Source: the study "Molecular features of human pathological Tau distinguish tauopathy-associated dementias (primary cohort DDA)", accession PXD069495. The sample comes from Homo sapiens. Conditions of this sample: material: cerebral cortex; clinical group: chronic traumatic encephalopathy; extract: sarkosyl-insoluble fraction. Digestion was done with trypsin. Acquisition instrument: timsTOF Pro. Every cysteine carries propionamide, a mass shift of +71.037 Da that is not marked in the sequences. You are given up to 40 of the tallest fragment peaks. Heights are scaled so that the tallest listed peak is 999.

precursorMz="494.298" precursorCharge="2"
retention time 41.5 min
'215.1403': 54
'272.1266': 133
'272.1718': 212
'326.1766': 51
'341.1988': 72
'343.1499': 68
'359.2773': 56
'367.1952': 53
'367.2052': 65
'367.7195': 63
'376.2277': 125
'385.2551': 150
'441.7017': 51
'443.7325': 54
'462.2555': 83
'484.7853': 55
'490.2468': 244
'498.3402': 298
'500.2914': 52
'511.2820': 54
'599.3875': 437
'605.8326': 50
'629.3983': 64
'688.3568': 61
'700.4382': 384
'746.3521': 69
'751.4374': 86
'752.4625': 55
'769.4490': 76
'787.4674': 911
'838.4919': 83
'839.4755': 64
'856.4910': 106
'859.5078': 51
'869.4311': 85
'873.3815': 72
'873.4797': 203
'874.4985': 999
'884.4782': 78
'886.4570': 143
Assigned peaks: [(272.1718, "y2 +PR"), (385.2551, "y3 +L"), (498.3402, "y4 +L"), (599.3875, "y5 +T"), (700.4382, "y6 +T"), (787.4674, "y7 +S"), (874.4985, "y8 +S"), (490.2468, "b5"), (856.4910, "y8-H2O"), (462.2555, "a5"), (215.1403, "internal TL")]
Putative IDs:
1) LSSTTLLPR [0.99]
Calculated mass: 986.5760 Da; Matched intensity: 64%; Bonds covered: 7 of 8; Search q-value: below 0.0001; Protein: Paralemmin-1 (PALM, O75781); Termini: one end was not made by the enzyme; Order not shown by the fragments: P8-R9